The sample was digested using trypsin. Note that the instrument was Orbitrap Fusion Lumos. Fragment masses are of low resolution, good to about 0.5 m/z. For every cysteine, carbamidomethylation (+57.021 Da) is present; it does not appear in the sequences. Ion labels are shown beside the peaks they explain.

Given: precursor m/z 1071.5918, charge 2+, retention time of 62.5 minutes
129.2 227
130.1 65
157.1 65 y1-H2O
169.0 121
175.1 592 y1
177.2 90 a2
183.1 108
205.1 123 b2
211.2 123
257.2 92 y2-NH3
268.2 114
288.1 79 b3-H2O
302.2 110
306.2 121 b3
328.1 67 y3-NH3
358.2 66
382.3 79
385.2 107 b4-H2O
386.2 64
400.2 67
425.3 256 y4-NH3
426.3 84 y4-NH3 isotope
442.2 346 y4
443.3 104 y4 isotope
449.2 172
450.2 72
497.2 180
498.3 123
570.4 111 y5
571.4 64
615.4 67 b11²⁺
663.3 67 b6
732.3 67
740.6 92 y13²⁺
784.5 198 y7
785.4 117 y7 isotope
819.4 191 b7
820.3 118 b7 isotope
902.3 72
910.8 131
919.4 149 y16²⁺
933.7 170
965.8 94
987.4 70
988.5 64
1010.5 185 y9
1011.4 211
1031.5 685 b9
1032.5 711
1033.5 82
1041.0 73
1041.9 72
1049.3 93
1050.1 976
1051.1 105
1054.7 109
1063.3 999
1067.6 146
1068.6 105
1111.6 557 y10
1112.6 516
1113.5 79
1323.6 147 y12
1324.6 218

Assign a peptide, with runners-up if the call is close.
GFTPLFRPDTPETLKPAVR [very strong, 99%]

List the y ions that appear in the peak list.
y1, y4, y5, y7, y9, y10, y12, y13 and y16.

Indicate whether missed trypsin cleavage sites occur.
There are none.

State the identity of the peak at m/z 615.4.
m/z 615.4 corresponds to b11²⁺, i.e. the first 11 residues (GFTPLFRPDTP), charge 2+.

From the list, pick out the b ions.
b2, b3, b6, b7, b9 and b11.